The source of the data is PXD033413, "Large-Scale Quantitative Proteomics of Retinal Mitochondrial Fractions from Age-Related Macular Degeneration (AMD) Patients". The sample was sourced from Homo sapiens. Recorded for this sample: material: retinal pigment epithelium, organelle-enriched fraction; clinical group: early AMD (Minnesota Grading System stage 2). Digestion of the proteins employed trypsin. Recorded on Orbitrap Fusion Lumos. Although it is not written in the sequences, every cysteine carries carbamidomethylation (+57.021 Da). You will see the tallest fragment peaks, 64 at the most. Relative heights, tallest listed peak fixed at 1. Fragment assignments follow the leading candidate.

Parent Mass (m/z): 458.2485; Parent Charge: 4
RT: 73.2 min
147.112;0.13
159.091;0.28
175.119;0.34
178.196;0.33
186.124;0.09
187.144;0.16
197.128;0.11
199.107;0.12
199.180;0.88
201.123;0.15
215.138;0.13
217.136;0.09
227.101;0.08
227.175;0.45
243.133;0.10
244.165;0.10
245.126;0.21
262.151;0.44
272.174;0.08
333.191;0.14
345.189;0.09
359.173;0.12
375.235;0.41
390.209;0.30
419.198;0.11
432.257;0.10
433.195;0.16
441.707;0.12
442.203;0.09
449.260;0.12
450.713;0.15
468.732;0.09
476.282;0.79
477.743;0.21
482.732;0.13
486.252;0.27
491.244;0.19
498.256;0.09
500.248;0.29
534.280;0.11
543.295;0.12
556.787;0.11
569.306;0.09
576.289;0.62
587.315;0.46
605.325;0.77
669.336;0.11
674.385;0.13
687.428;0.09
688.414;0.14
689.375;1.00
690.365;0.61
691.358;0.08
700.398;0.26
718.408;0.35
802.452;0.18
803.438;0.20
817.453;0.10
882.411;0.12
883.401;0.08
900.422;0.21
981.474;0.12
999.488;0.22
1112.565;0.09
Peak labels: 175.119 -> y1 | 262.151 -> y2 | 375.235 -> y3 | 476.282 -> y4 | 605.325 -> y5 | 718.408 -> y6 | 900.422 -> b7 | 450.713 -> b7++ | 999.488 -> b8 | 500.248 -> b8++ | 1112.565 -> b9 | 556.787 -> b9++ | 245.126 -> y2-NH3 | 587.315 -> y5-H2O | 700.398 -> y6-H2O | 882.411 -> b7-H2O | 883.401 -> b7-NH3 | 441.707 -> b7-H2O++ | 442.203 -> b7-NH3++ | 981.474 -> b8-H2O | 491.244 -> b8-H2O++ | 669.336 -> b11-NH3++ | 187.144 -> TL-CO internal | 197.128 -> TL-H2O internal | 201.123 -> LS internal | 215.138 -> TL internal | 243.133 -> LE internal
Leading candidate: EKVHEYNVLLETLSR
Posterior probability: 99%
Modifications: none
Molecular formula: C81H132N22O26
Theoretical neutral mass: 1828.9683 Da
Precursor mass error: -1.9 ppm
Matched intensity: 45%
Bonds covered: 8 of 14
Taxon: Homo sapiens
Order taken from the database: E1-N7
Probable co-eluting peptide: LLLWSQR/2 at m/z 458.27, with 227.175 -> b2 | 390.209 -> y3 | 576.289 -> y4 | 689.375 -> y5 | 802.452 -> y6